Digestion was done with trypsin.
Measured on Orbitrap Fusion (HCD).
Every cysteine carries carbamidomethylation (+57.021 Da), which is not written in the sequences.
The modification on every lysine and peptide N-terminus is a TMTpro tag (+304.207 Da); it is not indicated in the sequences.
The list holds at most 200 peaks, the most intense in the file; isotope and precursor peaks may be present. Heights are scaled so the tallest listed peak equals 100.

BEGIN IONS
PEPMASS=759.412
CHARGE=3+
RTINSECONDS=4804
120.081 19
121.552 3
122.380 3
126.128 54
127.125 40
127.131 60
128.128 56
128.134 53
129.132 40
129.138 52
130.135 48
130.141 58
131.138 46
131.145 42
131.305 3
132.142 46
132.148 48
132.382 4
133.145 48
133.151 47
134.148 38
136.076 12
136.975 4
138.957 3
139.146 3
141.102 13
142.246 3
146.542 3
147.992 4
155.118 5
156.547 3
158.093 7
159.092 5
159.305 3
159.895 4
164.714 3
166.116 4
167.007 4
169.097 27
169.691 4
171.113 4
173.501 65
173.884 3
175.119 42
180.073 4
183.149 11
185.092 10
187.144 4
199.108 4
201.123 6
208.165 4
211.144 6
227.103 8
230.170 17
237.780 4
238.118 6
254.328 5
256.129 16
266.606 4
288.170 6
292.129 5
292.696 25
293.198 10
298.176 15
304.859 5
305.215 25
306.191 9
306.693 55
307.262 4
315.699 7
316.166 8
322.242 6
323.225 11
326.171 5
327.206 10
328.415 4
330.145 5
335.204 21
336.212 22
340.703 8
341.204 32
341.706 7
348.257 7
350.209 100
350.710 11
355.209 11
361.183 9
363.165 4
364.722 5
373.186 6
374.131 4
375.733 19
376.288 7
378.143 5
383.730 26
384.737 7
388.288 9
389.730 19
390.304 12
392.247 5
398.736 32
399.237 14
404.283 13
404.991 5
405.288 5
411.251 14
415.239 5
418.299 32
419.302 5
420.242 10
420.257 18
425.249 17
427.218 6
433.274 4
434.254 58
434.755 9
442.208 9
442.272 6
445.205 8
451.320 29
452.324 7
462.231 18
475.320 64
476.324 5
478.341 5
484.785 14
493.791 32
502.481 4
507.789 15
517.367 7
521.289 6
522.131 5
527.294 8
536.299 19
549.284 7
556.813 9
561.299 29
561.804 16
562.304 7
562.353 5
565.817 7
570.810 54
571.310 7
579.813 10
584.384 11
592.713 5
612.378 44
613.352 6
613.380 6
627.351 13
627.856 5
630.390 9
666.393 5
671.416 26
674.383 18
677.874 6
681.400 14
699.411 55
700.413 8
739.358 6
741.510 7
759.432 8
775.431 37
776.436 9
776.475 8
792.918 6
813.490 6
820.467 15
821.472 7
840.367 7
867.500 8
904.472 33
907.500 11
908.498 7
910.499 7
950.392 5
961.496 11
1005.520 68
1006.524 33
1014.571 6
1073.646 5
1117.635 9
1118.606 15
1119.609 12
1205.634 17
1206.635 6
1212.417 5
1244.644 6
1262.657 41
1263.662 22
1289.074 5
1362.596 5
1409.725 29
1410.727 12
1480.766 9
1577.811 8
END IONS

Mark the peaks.
175.119,y1
361.183,y3
462.231,y4
561.299,y5
674.383,y6
775.431,y7
904.472,y8
1005.520,y9
1118.606,y10
1205.634,y11
1262.657,y12
1409.725,y13
1480.766,y14
1577.811,y15
418.299,b1
475.320,b2
612.378,b3
306.693,b3++
699.411,b4
350.209,b4++
398.736,b5++
867.500,b6
434.254,b6++
1014.571,b7
507.789,b7++
536.299,b8++
579.813,b9++
158.093,y1-NH3
445.205,y4-NH3
1244.644,y12-H2O
681.400,b4-H2O
341.204,b4-H2O++
389.730,b5-H2O++
425.249,b6-H2O++
527.294,b8-H2O++
570.810,b9-H2O++
627.351,b10-H2O++
677.874,b11-H2O++
792.918,b13-H2O++
390.304,a1
584.384,a3
671.416,a4
141.102,internal PA-CO
169.097,internal PA
185.092,internal SP
201.123,internal SI
238.118,internal SPA-H2O
256.129,internal SPA
292.129,internal FGS
316.166,internal PAF
363.165,internal AFGS
373.186,internal PAFG
120.081,imm. F
305.215,intact tag
126.128,tag reporter
127.125,tag reporter
127.131,tag reporter
128.128,tag reporter
128.134,tag reporter
129.132,tag reporter
129.138,tag reporter
130.135,tag reporter
130.141,tag reporter
131.138,tag reporter
131.145,tag reporter
132.142,tag reporter
132.148,tag reporter
133.145,tag reporter
133.151,tag reporter
134.148,tag reporter
341.706,b4-H2O++ iso1
350.710,b4++ iso1
399.237,b5++ iso1
419.302,b1 iso1
434.755,b6++ iso1
476.324,b2 iso1
562.304,y5 iso1
571.310,b9-H2O++ iso1
613.380,b3 iso1
627.856,b10-H2O++ iso1
700.413,b4 iso1
776.436,y7 iso1
1006.524,y9 iso1
1119.609,y10 iso1
1206.635,y11 iso1
1263.662,y12 iso1
1410.727,y13 iso1

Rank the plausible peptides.
LGHSPAFGSITETIVTGER
Reliability: 0.99

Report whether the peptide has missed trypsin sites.
None were missed.

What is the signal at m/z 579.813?
You are looking at b9++ at m/z 579.813, which corresponds to the first 9 residues (LGHSPAFGS), charge 2+.

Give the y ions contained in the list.
y1, y3, y4, y5, y6, y7, y8, y9, y10, y11, y12, y13, y14 and y15.

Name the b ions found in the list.
b1, b2, b3, b4, b5, b6, b7, b8 and b9.